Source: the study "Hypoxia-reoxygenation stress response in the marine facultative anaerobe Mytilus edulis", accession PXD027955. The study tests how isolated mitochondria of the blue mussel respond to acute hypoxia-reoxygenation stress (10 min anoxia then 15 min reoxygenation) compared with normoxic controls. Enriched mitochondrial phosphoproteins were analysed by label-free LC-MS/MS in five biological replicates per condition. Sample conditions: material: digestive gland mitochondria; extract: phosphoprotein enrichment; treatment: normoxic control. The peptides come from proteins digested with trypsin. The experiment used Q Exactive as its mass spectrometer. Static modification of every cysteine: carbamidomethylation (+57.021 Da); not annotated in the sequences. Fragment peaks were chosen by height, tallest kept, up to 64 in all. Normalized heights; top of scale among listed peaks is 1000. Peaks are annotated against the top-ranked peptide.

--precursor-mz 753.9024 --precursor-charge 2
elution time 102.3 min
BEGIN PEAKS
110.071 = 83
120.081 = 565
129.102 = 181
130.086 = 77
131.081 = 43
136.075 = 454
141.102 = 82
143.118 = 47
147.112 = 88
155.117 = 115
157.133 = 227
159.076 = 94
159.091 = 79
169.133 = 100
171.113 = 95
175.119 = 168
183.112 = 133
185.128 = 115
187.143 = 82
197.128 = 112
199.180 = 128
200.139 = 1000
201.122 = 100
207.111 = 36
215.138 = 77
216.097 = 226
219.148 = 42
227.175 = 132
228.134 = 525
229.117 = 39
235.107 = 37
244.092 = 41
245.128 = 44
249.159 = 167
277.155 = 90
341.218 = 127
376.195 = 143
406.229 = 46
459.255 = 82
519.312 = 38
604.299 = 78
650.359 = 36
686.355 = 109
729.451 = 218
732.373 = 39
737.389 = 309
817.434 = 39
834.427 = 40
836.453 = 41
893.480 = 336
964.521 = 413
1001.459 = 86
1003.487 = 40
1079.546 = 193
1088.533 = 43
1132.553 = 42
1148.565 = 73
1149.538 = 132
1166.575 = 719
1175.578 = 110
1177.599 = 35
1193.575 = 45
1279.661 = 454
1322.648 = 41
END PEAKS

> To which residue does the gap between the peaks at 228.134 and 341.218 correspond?
Subtraction gives 113.084, which matches the residue mass of leucine or isoleucine (L/I) (113.084).

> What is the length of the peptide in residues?
Length: 14 residues.

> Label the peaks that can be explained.
y_1 +R at 175.119, y_5 at 650.359, y_6 +S at 737.389, y_7 +V at 836.453, y_8 +G at 893.480, y_9 +A at 964.521, y_10 +D at 1079.546, y_11 +S at 1166.575, y_12 +I at 1279.661, b_2 +NI at 228.134, b_3 +I at 341.218, y_11-H2O at 1148.565, y_11-NH3 at 1149.538, a_2 at 200.139, IS-H2O internal at 183.112, II-CO internal at 199.180, IS internal at 201.122, NT internal at 216.097, II internal at 227.175, DAG internal at 244.092, imm. F at 120.081

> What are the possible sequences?
* NIISDAGVSNTFLR - 99%